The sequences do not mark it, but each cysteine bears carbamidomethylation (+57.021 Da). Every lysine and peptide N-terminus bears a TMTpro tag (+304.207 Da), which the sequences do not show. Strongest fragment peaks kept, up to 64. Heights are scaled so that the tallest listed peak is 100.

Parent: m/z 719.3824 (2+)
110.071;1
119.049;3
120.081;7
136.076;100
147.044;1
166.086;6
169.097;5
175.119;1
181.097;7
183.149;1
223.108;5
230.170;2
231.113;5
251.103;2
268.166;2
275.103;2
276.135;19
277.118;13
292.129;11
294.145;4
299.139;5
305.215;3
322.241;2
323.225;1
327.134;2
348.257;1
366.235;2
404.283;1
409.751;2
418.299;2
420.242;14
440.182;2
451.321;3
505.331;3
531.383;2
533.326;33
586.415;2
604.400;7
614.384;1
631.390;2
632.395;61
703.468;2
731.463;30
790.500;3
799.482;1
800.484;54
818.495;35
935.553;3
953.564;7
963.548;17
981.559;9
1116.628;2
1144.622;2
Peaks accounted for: F immonium 120.081; Y immonium 136.076; y1 166.086; int(SY-CO) 223.108; int(SY) 251.103; y2-H2O 276.135; y2-NH3 277.118; int(YQ) 292.129; y2 294.145; int(YY-CO) 299.139; whole tag 305.215; int(YY) 327.134; b1 420.242; y3-NH3 440.182; a2 505.331; b2 533.326; a3 604.400; b3-H2O 614.384; b3 632.395; a4 703.468; b4 731.463; a5 790.500; b5-H2O 800.484; b5 818.495; a6 953.564; b6-H2O 963.548; b6 981.559; a7 1116.628; b7 1144.622
Peptide matches:
1. DLVVSYYQF	99%
Modifications: only the fixed ones
Precursor mass error: -0.7 ppm
Bond coverage: 8 of 8
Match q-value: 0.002
Protein's organism: Rattus norvegicus
Peptide ends: one end was not made by the enzyme
Order not fixed by the main ion series: none

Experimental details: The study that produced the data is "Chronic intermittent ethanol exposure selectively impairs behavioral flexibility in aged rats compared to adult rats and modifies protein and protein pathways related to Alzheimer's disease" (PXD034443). The sample was obtained from Rattus norvegicus. Recorded for this sample: material: hippocampus; time: young adult (8 weeks old at start); tmt mix: ethanol gavage and water gavage rats; fraction: 3. Digestion of the proteins employed trypsin. Tandem mass spectra were obtained on Q Exactive HF.